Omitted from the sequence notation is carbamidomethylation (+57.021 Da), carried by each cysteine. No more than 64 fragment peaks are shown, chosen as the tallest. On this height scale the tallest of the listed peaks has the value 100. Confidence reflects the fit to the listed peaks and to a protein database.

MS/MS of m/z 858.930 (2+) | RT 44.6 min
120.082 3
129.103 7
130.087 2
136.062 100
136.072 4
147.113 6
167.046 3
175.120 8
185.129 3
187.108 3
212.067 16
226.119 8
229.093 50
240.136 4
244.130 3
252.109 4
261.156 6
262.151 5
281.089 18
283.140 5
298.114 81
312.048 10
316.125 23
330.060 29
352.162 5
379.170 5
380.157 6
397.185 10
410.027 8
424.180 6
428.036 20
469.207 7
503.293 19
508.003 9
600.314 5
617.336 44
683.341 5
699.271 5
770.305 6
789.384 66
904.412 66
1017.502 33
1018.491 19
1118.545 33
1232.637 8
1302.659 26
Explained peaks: y1+ 175.120; y2+ 262.151; y5+ 503.293; y6+ 617.336; y8+ 789.384; y6-NH3+ 600.314; b2-H2O+ 212.067; b5-H2O+ 469.207; b7-H2O+ 683.341
Sequence: DNSVALTINGDNGAISR [very likely]
Mods: none | Bond coverage: 5 of 16 | Organism: Klebsiella pneumoniae | Neutral mass: 1715.845 Da

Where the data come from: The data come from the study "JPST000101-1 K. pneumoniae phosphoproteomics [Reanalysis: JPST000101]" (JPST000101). The sample was prepared from Klebsiella pneumoniae. Sample conditions: extract: phosphopeptide enrichment. Enzymatic digestion was performed using trypsin. Acquisition was done on TripleTOF 5600.